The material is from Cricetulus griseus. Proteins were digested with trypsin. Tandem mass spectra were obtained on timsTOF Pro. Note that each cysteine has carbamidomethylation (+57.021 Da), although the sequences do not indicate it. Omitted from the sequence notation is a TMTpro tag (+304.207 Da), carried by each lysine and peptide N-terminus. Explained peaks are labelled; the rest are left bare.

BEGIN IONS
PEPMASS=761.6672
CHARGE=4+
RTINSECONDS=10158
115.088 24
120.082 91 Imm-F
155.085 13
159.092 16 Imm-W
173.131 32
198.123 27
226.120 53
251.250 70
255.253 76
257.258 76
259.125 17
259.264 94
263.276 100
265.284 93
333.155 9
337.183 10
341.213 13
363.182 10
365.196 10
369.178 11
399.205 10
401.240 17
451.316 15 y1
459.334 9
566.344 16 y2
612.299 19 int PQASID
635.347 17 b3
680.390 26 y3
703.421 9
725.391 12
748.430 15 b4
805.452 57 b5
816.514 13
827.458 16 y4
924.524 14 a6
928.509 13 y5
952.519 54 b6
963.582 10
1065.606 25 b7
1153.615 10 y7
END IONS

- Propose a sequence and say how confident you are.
  SWGLGFLPQASIDLTPQTFNDK (99%)